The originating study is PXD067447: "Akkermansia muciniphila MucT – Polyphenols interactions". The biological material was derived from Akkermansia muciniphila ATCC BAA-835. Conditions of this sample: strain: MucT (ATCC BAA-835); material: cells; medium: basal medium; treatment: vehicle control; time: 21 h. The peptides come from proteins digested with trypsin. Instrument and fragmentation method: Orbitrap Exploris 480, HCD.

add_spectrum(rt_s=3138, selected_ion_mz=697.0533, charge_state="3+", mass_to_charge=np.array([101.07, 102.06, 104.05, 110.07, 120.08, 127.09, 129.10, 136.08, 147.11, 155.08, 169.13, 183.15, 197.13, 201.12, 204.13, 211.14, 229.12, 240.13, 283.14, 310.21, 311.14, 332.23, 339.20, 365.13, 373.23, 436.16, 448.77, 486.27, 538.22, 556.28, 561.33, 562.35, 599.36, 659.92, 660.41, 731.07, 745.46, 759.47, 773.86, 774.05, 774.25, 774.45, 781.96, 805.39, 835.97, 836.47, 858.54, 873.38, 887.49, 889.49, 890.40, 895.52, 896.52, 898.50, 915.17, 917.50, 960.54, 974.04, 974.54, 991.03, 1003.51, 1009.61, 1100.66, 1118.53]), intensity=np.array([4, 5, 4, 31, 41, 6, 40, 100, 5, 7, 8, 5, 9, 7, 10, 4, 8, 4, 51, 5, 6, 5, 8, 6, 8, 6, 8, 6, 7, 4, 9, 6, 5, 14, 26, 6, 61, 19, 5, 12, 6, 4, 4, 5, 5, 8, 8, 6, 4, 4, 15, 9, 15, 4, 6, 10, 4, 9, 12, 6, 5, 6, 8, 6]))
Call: IDPVMYNGVEIIPLQFLK
Certainty: 0.99
Could also be: none in contention
Mods: none
Calculated monoisotopic mass: 2088.1329 Da
Error: +2.5 ppm
Explained intensity: 48%
Bond coverage: 9 of 17
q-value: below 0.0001
Protein: Saccharopine dehydrogenase (Amuc_0148, B2ULU8)
Organism: Akkermansia muciniphila
Residues the ladder does not order: I1-D2, P3-M5, Y6-G8, P13-Q15, F16-L17
Fragment assignments: 101.07 = immonium Q; 102.06 = immonium E; 104.05 = immonium M; 120.08 = immonium F; 129.10 = y1-H2O; 136.08 = immonium Y; 147.11 = y1; 201.12 = a2; 204.13 = y3^2; 229.12 = b2; 339.20 = internal PLQ; 373.23 = y6^2; 486.27 = internal PLQF; 556.28 = b5; 599.36 = internal PLQFL; 745.46 = y6; 858.54 = y7; 873.38 = b8-NH3; 890.40 = b8; 1100.66 = y9; 1118.53 = b10